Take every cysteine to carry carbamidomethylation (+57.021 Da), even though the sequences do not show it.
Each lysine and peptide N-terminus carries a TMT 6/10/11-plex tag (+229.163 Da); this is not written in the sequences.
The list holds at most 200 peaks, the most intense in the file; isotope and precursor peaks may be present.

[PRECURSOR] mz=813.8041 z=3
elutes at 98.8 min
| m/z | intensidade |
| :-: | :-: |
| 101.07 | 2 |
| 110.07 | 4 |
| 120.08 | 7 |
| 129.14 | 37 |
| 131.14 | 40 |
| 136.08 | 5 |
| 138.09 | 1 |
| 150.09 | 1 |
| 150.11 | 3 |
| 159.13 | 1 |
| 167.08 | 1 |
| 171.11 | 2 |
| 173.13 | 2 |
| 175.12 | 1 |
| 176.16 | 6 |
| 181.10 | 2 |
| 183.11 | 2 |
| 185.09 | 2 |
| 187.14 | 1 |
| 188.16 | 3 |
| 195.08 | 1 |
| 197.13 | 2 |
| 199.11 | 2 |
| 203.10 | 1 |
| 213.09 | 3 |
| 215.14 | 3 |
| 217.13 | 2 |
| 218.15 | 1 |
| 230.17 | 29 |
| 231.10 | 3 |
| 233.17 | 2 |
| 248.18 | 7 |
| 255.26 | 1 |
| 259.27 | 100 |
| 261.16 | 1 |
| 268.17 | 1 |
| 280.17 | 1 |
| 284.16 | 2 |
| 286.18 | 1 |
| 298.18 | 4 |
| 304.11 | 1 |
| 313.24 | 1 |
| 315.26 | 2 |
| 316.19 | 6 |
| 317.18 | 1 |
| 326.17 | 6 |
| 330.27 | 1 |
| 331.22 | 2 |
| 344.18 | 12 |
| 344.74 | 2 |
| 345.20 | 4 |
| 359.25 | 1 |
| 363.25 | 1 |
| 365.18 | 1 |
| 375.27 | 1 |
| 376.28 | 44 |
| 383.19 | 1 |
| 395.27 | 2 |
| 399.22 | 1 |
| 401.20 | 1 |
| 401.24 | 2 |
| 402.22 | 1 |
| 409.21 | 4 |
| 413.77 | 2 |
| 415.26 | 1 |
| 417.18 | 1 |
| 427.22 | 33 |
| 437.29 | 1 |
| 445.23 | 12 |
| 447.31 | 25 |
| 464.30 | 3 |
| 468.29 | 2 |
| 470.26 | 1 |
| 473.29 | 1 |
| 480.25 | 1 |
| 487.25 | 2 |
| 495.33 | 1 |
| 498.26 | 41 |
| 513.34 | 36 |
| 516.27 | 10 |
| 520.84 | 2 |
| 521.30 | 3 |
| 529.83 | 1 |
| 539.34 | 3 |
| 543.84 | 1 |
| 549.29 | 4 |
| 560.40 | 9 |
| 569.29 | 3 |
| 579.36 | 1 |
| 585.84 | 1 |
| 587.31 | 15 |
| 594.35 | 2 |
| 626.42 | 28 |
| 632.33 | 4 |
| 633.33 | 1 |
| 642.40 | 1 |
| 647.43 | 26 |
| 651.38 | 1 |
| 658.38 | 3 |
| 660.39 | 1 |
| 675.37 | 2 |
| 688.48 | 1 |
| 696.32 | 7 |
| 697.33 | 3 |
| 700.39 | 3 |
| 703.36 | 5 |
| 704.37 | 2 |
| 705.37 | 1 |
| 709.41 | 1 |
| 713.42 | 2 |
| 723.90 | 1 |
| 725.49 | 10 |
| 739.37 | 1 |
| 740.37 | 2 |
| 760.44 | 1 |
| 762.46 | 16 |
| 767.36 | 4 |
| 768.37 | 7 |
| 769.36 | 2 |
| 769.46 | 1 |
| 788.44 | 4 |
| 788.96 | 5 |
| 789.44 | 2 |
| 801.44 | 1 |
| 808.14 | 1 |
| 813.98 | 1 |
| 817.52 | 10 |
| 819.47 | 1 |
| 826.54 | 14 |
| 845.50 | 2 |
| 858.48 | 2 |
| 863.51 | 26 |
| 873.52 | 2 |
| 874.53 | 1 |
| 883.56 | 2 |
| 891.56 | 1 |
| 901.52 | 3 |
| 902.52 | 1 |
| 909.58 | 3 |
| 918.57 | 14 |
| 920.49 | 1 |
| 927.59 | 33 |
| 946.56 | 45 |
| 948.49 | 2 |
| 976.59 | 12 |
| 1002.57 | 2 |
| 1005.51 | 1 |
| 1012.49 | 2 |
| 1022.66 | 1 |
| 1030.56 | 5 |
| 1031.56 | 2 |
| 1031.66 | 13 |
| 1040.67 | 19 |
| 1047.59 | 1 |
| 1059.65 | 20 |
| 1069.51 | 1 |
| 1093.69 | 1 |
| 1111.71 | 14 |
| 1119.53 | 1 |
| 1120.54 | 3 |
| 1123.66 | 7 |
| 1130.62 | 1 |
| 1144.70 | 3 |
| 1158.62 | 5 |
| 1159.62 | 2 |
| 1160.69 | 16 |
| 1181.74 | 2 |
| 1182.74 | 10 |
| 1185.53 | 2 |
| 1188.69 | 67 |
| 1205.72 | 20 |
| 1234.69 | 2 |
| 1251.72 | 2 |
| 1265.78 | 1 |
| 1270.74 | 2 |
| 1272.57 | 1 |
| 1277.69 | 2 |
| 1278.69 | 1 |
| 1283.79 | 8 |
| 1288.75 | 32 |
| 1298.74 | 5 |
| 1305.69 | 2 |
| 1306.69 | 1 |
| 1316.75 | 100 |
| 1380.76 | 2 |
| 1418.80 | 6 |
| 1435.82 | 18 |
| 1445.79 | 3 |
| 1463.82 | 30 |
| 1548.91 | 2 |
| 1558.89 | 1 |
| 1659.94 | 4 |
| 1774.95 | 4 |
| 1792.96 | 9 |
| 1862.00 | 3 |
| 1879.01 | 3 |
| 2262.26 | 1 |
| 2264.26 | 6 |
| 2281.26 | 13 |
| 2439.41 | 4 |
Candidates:
1) TKEEIEQFLTDSLAK - 99%
Chemical formula: C101[13C]12H186N21[15N]3O34
Calculated mass: 2438.3877 Da
Backbone bonds with an ion: 14 of 14
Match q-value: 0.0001
Source protein: Thioredoxin-like protein YtpP (ytpP, O34357)
Protein positions: 92-106
Species: Bacillus subtilis
Precursor neutral mass: 2438.390 Da
Peak assignments: 101.07 is Q immonium, 120.08 is F immonium, 129.14 is tag reporter, 131.14 is tag reporter, 230.17 is whole tag, 304.11 is internal TDS, 331.22 is b1, 344.74 is b2 2+, 359.25 is y1-NH3, 376.28 is y1, 447.31 is y2, 560.40 is y3, 585.84 is b6-H2O 2+, 647.43 is y4, 688.48 is b2, 723.90 is b8-NH3 2+, 762.46 is y5, 788.96 is b9 2+, 808.14 is prec-NH3 3+, 817.52 is b3, 845.50 is y6-H2O, 863.51 is y6, 918.57 is a4, 946.56 is b4, 976.59 is y7, 1031.66 is a5, 1059.65 is b5, 1123.66 is y8, 1160.69 is a6, 1188.69 is b6, 1234.69 is y9-NH3, 1251.72 is y9, 1288.75 is a7, 1298.74 is b7-H2O, 1316.75 is b7, 1380.76 is y10, 1435.82 is a8, 1463.82 is b8, 1558.89 is b9-H2O, 1659.94 is b10-H2O, 1862.00 is b12-H2O, 2439.41 is prec

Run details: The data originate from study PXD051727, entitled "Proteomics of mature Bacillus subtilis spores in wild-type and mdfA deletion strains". The material is from Bacillus subtilis PY79. The sample: strain: PY79; material: mature spores; extract: high pH reversed-phase peptide fraction; fraction: 6. Protease for the digest: trypsin. Which instrument? Orbitrap Fusion.